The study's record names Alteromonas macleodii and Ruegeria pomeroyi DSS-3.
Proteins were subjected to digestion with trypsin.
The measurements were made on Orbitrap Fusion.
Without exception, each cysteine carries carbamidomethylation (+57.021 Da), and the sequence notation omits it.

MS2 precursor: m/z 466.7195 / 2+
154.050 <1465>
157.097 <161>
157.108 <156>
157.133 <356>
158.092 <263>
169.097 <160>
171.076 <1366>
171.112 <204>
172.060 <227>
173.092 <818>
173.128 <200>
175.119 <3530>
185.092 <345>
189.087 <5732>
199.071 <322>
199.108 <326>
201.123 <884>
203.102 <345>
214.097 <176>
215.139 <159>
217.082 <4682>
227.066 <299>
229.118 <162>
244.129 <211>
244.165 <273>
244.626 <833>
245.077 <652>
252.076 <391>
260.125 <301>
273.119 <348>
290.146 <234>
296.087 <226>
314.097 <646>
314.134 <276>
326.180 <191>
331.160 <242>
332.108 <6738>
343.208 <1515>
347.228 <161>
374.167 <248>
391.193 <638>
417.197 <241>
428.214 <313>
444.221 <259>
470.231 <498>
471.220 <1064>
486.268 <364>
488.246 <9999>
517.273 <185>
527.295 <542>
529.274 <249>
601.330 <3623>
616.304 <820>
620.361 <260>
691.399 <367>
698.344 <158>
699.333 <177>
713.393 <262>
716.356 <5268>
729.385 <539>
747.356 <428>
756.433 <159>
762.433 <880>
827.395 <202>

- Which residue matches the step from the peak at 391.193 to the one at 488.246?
  With a residue mass of 97.053, proline (P) matches the gap of 97.053.

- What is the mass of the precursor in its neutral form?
  It is 931.424 Da, since (m/z − 1.00728) × 2 gives that value.

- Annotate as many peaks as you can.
  y(1)-18	157.108
y(1)-17	158.092
PT-28 internal	171.112
y(1)	175.119
a(2)	189.087
b(2)-18	199.071
PT internal	199.108
DL-28 internal	201.123
b(2)	217.082
ED-18 internal	227.066
DL internal	229.118
y(4)^2	244.626
ED internal	245.077
y(2)-17	273.119
y(2)	290.146
b(3)-18	314.097
PTD internal	314.134
b(3)	332.108
y(3)-17	374.167
y(3)	391.193
y(4)-18	470.231
y(4)-17	471.220
y(4)	488.246
y(5)	601.330
y(6)-18	698.344
y(6)-17	699.333
y(6)	716.356
y(7)-18	827.395

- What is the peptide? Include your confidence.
  SEDLPTDR
Estimated confidence: 0.99
Also possible: nothing close
Probably co-isolated: TTLSADPAR (2+, m/z 466.25): b(2) 203.102, y(3) 343.208, y(5) 529.274, y(6) 616.304, y(7) 729.385